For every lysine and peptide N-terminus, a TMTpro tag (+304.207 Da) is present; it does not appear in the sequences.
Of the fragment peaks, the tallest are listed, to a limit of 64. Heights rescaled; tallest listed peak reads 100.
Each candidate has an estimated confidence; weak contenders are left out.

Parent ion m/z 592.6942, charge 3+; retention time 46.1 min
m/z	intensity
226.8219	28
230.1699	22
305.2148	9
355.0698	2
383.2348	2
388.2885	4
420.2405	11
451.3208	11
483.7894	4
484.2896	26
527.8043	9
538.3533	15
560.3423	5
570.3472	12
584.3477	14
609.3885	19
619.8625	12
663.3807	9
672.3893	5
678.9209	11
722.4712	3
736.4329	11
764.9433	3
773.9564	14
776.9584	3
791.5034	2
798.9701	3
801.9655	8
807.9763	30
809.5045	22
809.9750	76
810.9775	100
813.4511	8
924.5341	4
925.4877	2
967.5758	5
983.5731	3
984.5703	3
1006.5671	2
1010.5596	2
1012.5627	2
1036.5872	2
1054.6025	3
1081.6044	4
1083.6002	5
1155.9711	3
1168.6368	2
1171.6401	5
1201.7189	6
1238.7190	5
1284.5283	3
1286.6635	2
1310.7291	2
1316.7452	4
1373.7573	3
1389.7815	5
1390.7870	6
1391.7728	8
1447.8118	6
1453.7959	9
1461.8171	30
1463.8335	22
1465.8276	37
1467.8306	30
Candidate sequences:
1) DKDSLASK [very strong, 99%]
PTMs: only the fixed ones | Molecular formula: C59[13C]21H137N13[15N]6O24 | Calculated monoisotopic mass: 1775.0610 Da | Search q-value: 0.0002 | Precursor neutral mass: 1775.061 Da
Identified fragments: cleaved tag (305.21), b1 (420.24), y1 (451.32), b3²⁺ (484.29), b4²⁺ (527.80), y2 (538.35), b5²⁺ (584.35), y3 (609.39), b6²⁺ (619.86), b7²⁺ (663.38), y7²⁺ (678.92), y4 (722.47), y5-H2O (791.50), y5 (809.50), y6 (924.53), b3 (967.58), b4-H2O (1036.59), b4 (1054.60), b6 (1238.72)

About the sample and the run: The protein sample was treated with trypsin for digestion. Spectra from Orbitrap Fusion Lumos.